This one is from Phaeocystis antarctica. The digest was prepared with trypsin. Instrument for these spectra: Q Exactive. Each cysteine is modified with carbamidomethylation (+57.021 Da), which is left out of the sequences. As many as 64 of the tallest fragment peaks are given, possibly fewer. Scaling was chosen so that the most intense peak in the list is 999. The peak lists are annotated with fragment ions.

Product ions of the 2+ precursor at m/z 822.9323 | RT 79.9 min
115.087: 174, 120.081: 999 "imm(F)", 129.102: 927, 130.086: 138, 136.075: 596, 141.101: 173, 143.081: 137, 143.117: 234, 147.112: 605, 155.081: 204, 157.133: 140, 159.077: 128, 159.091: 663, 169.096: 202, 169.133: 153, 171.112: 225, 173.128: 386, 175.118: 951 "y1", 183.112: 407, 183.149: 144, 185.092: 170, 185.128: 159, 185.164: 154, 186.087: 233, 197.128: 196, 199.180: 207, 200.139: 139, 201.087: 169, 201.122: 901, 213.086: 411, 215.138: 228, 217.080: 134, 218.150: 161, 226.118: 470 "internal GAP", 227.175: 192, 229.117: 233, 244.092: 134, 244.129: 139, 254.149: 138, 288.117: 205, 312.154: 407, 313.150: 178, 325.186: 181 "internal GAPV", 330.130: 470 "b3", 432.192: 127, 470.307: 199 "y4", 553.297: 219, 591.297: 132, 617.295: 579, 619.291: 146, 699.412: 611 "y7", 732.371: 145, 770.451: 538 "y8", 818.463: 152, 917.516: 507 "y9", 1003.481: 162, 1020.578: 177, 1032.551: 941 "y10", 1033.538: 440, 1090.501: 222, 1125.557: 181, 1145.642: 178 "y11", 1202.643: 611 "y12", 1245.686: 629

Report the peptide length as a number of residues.
The peptide has 16 residues.

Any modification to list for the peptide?
None.

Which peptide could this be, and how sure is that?
VDDLGIDFATGAPVVR
Match confidence: confident, 99%
Also possible: none

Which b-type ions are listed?
b3.

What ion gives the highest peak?
The m/z 120.081 peak is imm(F), meaning the immonium ion of phenylalanine.